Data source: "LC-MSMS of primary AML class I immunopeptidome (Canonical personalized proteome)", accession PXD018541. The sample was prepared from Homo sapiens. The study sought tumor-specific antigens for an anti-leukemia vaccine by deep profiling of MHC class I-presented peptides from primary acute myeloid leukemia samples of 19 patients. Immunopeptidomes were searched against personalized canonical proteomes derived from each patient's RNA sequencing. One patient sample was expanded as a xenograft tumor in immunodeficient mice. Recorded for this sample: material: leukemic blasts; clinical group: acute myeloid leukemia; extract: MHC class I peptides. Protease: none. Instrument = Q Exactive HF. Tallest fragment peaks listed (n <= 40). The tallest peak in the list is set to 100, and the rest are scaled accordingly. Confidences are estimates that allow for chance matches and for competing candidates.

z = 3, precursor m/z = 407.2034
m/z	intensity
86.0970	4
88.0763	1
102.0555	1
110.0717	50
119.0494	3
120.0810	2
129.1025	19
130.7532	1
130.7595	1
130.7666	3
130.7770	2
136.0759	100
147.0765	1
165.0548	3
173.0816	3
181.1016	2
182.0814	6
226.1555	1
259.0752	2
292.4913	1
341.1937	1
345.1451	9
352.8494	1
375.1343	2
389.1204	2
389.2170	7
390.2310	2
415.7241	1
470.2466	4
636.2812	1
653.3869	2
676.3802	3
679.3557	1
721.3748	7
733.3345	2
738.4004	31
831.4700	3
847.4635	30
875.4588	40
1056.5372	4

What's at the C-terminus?
Tyrosine, written Y.

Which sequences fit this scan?
RRSSPPGHYY (0.99)

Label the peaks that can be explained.
136.0759 immonium Y, 110.0717 immonium H, 875.4588 b8+, 738.4004 b7+, 847.4635 a8+, 345.1451 y2+, 721.3748 b7-NH3+, 182.0814 y1+, 470.2466 b4-NH3+, 733.3345 y6+, 341.1937 b6++, 636.2812 y5+

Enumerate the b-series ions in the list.
b6, b7 and b8.

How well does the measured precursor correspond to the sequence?
Theoretical m/z = 407.2037, thus error = -0.8 ppm.